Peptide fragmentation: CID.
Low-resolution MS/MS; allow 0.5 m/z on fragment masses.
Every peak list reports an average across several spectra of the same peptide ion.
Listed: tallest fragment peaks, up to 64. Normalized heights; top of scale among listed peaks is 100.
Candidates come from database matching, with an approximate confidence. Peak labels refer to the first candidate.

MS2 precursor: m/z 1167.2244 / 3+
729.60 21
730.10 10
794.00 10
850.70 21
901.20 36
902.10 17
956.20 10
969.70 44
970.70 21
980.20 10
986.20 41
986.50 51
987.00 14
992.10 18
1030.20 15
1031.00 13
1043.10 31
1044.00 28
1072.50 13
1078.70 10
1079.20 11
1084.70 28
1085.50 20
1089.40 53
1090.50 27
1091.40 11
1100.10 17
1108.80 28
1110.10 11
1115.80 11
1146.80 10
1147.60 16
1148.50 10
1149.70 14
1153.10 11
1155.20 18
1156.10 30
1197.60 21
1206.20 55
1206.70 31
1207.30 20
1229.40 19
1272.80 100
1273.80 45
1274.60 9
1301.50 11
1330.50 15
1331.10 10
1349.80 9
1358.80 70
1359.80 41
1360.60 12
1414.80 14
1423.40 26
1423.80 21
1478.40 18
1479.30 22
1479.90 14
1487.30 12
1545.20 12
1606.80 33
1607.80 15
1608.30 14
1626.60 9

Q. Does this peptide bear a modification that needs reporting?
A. The answer is no.

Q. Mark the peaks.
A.
1089.40 y9
1301.50 y11 +PD
969.70 y16++
1229.40 y20++
1272.80 y21++ +S
1358.80 y23++ +GD
1423.40 y24++ +E
1487.30 y25++ +Q
1030.20 y26+++ +D
1626.60 y27++ +Y
956.20 b8
1156.10 b10 +SL
1206.20 b20++
1606.80 b27++
850.70 y14++ or b14++
901.20 y15++ or b15++
1043.10 b9 or y17++
1090.50 y9 isotope

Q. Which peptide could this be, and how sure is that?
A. FTYDQEGDSLQMFHTLERPDQGFQIVELR
Reliability: near certain
Also possible: none

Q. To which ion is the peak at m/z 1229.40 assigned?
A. Identity of m/z 1229.40: y20++ - the last 20 residues (LQMFHTLERPDQGFQIVELR), charge 2+.

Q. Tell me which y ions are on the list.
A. y9, y11, y16, y20, y21, y23, y24, y25, y26 and y27.

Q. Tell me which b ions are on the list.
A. b8, b10, b20 and b27.